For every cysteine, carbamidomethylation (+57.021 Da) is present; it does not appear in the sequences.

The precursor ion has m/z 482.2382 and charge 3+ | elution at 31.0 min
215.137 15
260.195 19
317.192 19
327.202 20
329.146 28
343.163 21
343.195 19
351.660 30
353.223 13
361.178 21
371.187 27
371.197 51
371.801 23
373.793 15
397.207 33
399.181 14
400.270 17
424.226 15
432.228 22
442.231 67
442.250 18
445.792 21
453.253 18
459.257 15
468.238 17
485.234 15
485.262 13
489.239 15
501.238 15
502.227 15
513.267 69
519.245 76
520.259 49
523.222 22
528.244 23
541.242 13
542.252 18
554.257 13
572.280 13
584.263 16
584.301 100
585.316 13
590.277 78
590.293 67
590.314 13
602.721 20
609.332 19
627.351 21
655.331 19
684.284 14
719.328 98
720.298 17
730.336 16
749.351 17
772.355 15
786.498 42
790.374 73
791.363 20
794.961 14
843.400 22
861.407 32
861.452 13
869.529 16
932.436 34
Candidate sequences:
* AADLAAAAAEASDAAR (very high)
Modifications: none; Precursor error: -1.8 ppm; Matched intensity: 52%; Bonds covered: 10 of 15; Species: Caulobacter vibrioides; Measured neutral mass: 1443.693 Da; Residues the ladder does not order: A1-L4, A14-R16
Annotation: y3 317.19, int. LAAA 327.20, int. AAAE 343.16, a4 343.20, y7-NH3++ 351.66, b4 371.20, b5-H2O 424.23, y4 432.23, b5 442.23, y5-H2O 501.24, y5-NH3 502.23, b6 513.27, y5 519.25, y6-H2O 572.28, b7 584.30, y6 590.29, b8 655.33, y7 719.33, y8-H2O 772.36, y8 790.37, y9-H2O 843.40, y9 861.41, y10 932.44

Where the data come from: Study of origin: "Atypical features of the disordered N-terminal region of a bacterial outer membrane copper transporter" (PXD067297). Taxonomy: Caulobacter vibrioides NA1000. Sample details: strain: NA1000; medium: PYE. Proteolytic enzyme: trypsin. Mass spectrometer used: timsTOF Pro.